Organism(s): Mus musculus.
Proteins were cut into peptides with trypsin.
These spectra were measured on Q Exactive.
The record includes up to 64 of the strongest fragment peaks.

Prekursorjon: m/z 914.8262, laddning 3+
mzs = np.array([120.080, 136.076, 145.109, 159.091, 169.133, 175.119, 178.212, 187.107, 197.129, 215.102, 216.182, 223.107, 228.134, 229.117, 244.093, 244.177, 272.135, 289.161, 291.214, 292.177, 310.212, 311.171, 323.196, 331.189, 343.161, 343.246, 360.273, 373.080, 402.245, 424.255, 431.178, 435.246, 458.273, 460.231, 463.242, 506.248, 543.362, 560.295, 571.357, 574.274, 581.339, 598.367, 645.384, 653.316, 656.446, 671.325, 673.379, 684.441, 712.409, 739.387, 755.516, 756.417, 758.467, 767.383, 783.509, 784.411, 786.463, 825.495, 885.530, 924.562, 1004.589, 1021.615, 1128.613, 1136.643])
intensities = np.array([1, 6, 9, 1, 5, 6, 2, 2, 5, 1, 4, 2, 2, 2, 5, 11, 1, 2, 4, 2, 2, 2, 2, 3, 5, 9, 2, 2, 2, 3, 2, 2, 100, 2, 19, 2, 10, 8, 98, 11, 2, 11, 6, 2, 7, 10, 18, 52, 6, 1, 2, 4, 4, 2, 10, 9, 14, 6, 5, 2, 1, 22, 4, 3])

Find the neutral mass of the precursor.
A neutral mass of 2741.457 Da follows from (m/z − 1.00728) × 3.

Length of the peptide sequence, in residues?
23 amino acid residues.

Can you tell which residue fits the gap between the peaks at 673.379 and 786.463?
Gap 113.084: leucine or isoleucine (L/I), residue mass 113.084.

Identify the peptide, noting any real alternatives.
[+144.1021]-FGNPLLVQDVESYDPVLNPVLNR
P(correct): 0.99
Could also be: -

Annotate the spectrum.
- 120.080: immonium F
- 136.076: immonium Y
- 145.109: intact tag
- 175.119: y1
- 272.135: y2-NH3
- 289.161: y2
- 292.177: b1
- 310.212: internal PVL
- 311.171: internal NPV
- 331.189: b2-H2O
- 343.161: internal VQD
- 402.245: y3
- 424.255: internal PVLN
- 431.178: internal DVES
- 435.246: a3
- 463.242: b3
- 560.295: b4
- 581.339: y5-NH3
- 598.367: y5
- 645.384: a5
- 673.379: b5
- 712.409: y6
- 758.467: a6
- 786.463: b6
- 825.495: y7
- 885.530: b7
- 924.562: y8
- 1004.589: y9-NH3
- 1021.615: y9
- 1128.613: b9
- 1136.643: y10